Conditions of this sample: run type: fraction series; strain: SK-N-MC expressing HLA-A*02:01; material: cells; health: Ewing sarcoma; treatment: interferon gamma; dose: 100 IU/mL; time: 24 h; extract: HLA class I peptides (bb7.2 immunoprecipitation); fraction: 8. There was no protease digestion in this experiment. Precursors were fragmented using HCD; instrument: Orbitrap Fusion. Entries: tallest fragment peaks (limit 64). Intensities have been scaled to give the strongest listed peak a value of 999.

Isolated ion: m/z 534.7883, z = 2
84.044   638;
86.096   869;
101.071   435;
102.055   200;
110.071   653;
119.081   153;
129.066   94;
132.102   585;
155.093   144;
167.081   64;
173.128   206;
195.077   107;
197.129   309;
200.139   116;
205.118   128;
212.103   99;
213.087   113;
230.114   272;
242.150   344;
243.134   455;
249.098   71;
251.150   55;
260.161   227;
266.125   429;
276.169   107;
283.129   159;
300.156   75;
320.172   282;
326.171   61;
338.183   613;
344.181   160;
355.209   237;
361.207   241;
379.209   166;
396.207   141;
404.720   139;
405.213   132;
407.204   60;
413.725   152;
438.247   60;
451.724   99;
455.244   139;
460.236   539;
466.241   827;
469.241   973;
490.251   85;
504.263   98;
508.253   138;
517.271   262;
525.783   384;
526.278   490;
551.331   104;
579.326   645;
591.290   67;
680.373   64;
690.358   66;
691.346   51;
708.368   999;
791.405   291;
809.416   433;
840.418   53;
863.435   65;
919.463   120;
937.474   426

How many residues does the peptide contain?
The peptide has 9 residues.

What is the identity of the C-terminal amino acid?
That is leucine or isoleucine (L/I).

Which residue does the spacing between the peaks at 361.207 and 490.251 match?
Gap of 129.044 observed, consistent with residue mass 129.043 for glutamate (E).

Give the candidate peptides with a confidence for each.
SLHQIETQL
Confidence: 0.99
Next best: nothing close

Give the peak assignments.
132.102 is y1 +L | 260.161 is y2 +Q | 361.207 is y3 +T | 490.251 is y4 +E | 338.183 is b3 +SLH | 466.241 is b4 +Q | 579.326 is b5 +I | 708.368 is b6 +E | 809.416 is b7 +T | 405.213 is b7^2+ | 937.474 is b8 +Q | 469.241 is b8^2+ | 242.150 is y2-18 | 243.134 is y2-17 | 344.181 is y3-17 | 320.172 is b3-18 | 690.358 is b6-18 | 691.346 is b6-17 | 791.405 is b7-18 | 396.207 is b7-18^2+ | 919.463 is b8-18 | 460.236 is b8-18^2+ | 173.128 is a2 | 438.247 is a4 | 551.331 is a5 | 680.373 is a6 | 525.783 is precursor-18^2+ | 526.278 is precursor-17^2+ | 212.103 is internal TQ-18 | 230.114 is internal TQ | 251.150 is internal LH | 266.125 is internal HQ | 379.209 is internal LHQ | 508.253 is internal HQIE | 84.044 is immonium E-18 | 86.096 is immonium L/I | 101.071 is immonium Q | 102.055 is immonium E | 110.071 is immonium H

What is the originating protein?
Cytoplasmic dynein 2 heavy chain 1 (DYNC2H1, Q8NCM8), residues 1559 to 1567.

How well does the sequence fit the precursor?
The m/z calculates to 534.7878, so the error is +0.9 ppm.

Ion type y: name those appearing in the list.
y1, y2, y3 and y4.